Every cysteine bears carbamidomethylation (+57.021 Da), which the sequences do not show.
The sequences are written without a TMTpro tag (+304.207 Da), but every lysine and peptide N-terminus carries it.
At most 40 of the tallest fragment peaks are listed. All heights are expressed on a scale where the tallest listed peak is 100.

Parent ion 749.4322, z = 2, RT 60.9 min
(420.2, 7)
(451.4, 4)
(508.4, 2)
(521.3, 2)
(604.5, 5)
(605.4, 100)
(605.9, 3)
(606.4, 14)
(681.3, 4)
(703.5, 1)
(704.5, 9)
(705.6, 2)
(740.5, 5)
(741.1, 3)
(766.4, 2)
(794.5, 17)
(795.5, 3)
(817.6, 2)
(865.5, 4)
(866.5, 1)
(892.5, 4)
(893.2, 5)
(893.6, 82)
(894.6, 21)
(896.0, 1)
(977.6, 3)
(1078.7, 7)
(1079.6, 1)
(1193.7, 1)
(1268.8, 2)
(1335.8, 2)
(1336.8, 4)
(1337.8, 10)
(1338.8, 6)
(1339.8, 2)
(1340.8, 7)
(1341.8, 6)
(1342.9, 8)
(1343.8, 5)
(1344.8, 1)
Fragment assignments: 420.2 -> b1 | 451.4 -> y1 | 508.4 -> y2 | 521.3 -> b2 | 605.4 -> y3 | 681.3 -> b3 | 704.5 -> y4 | 705.6 -> y4 iso1 | 740.5 -> parent-H2O 2+ | 766.4 -> a4 | 794.5 -> b4 | 795.5 -> b4 iso1 | 817.6 -> y5 | 865.5 -> a5 | 893.6 -> b5 | 894.6 -> b5 iso1 | 977.6 -> y6 | 1078.7 -> y7 | 1079.6 -> y7 iso1
Match: DTCLVPGK - 99%
Chemical formula: C53[13C]14H114N12[15N]4O19S | Calculated mass: 1496.8518 Da | Intensity explained: 75% | Bonds covered: 7 of 7 | Order taken from the database: none

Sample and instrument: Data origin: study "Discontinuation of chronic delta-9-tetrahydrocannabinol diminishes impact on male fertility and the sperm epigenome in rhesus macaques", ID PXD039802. Sample organism: Macaca mulatta. Sample conditions: run type: fraction series; material: seminal fluid; mixed conditions: pre-THC, moderate THC, heavy THC and post-discontinuation samples plus pooled reference. Protease: trypsin. For these measurements the instrument was Orbitrap Fusion. Fragment tolerance: 0.5 m/z.